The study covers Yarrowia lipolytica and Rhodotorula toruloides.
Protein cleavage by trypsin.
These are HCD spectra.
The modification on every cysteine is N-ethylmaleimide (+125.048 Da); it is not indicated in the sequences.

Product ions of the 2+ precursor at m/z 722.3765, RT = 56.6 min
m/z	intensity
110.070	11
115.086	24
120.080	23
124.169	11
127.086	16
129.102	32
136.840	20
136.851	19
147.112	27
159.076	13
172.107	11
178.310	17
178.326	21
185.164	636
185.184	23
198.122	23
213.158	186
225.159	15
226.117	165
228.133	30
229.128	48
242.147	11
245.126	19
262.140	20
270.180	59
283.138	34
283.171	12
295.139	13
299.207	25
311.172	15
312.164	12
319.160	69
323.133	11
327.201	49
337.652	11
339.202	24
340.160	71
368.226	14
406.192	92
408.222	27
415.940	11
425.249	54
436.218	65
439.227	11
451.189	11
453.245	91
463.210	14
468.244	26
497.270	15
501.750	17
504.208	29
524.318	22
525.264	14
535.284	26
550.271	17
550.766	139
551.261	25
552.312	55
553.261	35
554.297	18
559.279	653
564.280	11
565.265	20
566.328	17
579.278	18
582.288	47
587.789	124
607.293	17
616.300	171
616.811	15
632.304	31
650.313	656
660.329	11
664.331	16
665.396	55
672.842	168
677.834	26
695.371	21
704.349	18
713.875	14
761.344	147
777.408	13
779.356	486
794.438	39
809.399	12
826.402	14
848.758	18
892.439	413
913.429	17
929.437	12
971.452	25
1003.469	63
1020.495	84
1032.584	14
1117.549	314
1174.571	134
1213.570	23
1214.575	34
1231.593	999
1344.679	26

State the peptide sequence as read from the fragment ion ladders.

Precursor m/z = 722.3765, charge = 2+, neutral mass = 1442.738 Da.

y ladder (C-terminus first), start = water + proton (19.018):
y1 147.112: +128.094 = K
y2 262.140: +115.028 = D
y3 319.160: +57.020 = G
y4 406.192: +87.032 = S
y5 553.261: +147.069 = F
y6 650.313: +97.052 = P
y7 779.356: +129.043 = E
y8 892.439: +113.083 = L/I
y9 1020.495: +128.056 = Q
y10 1117.549: +97.054 = P
y11 1174.571: +57.022 = G
y12 1231.593: +57.022 = G
y13 1344.679: +113.086 = L/I
Subtract the last y ion from the whole peptide (MH+): 99.07 = V

Beginning at a proton (1.007), read the b ions from the N-terminus:
b2 213.158: +212.151 = a gap, perhaps L/I + V
b3 270.180: +57.022 = G
b4 327.201: +57.021 = G
b6 552.312: +225.111 = a gap, perhaps P + Q
b7 665.396: +113.084 = L/I
b8 794.438: +129.042 = E

The matching sequence is VIGGPQIEPFSGDK, which has a calculated mass of 1442.741 Da. Note that the steps do not separate L from I.

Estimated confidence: near certain
Fragment matches: 1231.593 y12, 650.313 y6, 559.279 y10(2+), 185.164 a2, 779.356 y7, 892.439 y8, 1117.549 y10, 213.158 b2, 616.300 y12(2+), 672.842 y13(2+), 226.117 PQ internal, 761.344 y7-18, 550.766 y10-17(2+), 1174.571 y11, 587.789 y11(2+), 406.192 y4, 1020.495 y9, 340.160 GGPQ internal, 319.160 y3, 1003.469 y9-17, 270.180 b3, 552.312 b6, 665.396 b7, 327.201 b4, 794.438 b8, 553.261 y5, 1214.575 y12-17, 283.138 GPQ internal, 129.102 y1-18, 632.304 y6-18, 228.133 IGG internal, 504.208 PFSGD internal, 147.112 y1, 1344.679 y13, 468.244 PQIE internal, 535.284 b6-17, 299.207 a4, 339.202 PQI internal, 198.122 PQ-28 internal, 120.080 imm. F, 524.318 a6, 262.140 y2, 245.126 PF internal, 579.278 y11-17(2+), 607.293 y12-18(2+), 501.750 y9-18(2+), 550.271 y10-18(2+), 664.331 y13-17(2+), 777.408 b8-17, 242.147 QI internal